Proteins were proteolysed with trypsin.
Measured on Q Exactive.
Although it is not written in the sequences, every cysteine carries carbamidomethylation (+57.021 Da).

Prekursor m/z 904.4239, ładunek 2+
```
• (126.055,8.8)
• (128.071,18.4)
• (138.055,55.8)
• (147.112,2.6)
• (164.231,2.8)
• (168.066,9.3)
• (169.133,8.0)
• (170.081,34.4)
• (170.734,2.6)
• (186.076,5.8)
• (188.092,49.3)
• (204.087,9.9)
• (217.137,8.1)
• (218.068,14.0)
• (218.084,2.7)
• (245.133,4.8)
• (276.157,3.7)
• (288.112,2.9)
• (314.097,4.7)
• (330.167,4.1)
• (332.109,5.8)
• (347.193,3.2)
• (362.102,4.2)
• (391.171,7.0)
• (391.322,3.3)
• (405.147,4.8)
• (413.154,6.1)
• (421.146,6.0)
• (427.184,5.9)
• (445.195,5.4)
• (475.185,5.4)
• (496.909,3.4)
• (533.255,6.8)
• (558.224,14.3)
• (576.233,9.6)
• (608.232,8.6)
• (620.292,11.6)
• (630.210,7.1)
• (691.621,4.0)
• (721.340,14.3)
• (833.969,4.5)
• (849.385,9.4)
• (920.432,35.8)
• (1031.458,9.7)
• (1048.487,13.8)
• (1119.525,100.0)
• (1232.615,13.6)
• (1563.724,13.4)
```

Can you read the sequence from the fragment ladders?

The precursor appears at m/z 904.4239 with charge 2+; its neutral mass is 1806.833 Da.

y series, read from the C-terminus, beginning at water plus a proton (19.018):
y1 147.112: +128.094 = K
y2 276.157: +129.045 = E
y3 347.193: +71.036 = A
y? 533.255: +186.062 = maybe W, or A + D, or E + G; order not shown
y? 620.292: +87.037 = S
y? 721.340: +101.048 = T
y? 849.385: +128.045 = Q
y? 920.432: +71.047 = A
y? 1048.487: +128.055 = Q
y? 1119.525: +71.038 = A
y? 1232.615: +113.090 = L/I
y? 1563.724: +331.109 = an unread stretch
Taking the last y ion from MH+ leaves 244.12 = maybe F + P, or L/I + M; order not shown

b ions, from the N-terminus, starting at a proton (1.007):
b2 245.133: +244.126 = maybe F + P, or L/I + M; order not shown
b4 475.185: +230.052 = perhaps D + D
b5 576.233: +101.048 = T

Together the steps give {244.126}{230.052}TLAQAQTS{186.062}AEK, with each open stretch written as its mass. Mass does not tell L from I, so L stands for either.

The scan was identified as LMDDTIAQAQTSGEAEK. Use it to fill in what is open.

LM weighs 244.125, for the gap of 244.126.
DD weighs 230.054, for the gap of 230.052.
GE weighs 186.064, for the gap of 186.062.
Peptide mass: 1806.831 Da (calculated).

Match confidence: confident, 99%
Fragment matches: 147.112 [y1], 217.137 [a2], 245.133 [b2], 276.157 [y2], 314.097 [internal-DDT-H2O], 330.167 [y3-NH3], 332.109 [internal-DDT], 347.193 [y3], 362.102 [internal-MDD], 445.195 [internal-DDTI], 475.185 [b4], 533.255 [y5], 558.224 [b5-H2O], 576.233 [b5], 620.292 [y6], 721.340 [y7], 849.385 [y8], 920.432 [y9], 1031.458 [y10-NH3], 1048.487 [y10], 1119.525 [y11], 1232.615 [y12], 1563.724 [y15]